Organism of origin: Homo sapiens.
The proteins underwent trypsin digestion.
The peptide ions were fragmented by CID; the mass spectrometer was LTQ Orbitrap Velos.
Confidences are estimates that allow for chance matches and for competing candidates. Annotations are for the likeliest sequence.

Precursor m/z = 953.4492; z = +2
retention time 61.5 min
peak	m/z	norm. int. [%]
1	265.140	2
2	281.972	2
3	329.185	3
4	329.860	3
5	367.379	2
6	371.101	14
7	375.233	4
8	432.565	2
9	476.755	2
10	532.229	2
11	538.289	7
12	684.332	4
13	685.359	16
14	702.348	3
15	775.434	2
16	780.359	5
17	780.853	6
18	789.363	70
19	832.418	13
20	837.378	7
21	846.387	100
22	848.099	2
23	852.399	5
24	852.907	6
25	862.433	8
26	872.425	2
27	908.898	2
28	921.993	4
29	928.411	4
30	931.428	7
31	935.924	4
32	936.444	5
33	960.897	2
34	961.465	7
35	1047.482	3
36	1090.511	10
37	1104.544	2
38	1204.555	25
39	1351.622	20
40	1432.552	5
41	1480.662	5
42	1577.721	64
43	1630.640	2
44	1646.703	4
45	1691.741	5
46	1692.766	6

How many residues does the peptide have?
The peptide is 15 residues long.

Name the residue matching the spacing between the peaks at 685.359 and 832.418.
The residue mass of phenylalanine (F) is 147.068, which matches the gap of 147.059.

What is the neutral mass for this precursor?
Using (m/z − 1.00728) × 2, the mass is 1904.884 Da.

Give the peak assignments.
m/z 538.289: y4
m/z 685.359: y5 +F
m/z 832.418: y6 +F
m/z 961.465: y7 +E
m/z 1090.511: y8 +E
m/z 1204.555: y9 +N
m/z 1351.622: y10 +F
m/z 1480.662: y11 +E
m/z 1577.721: y12 +P
m/z 789.363: y12^2
m/z 846.387: y13^2 +N
m/z 329.185: b3 +TLN
m/z 702.348: b6 +PEF
m/z 1646.703: b13
m/z 780.359: y12-H2O^2
m/z 780.853: y12-NH3^2
m/z 837.378: y13-H2O^2
m/z 684.332: b6-H2O
m/z 928.411: b8-NH3

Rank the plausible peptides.
TLNPEFNEEFFYDIK
Conf.: confident
Alternatives: nothing close

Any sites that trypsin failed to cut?
None.

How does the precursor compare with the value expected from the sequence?
Against the calculated m/z of 953.4489, the error is +0.3 ppm.

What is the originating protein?
Rabphilin-3A (RPH3A, Q9Y2J0), residues 612 to 626.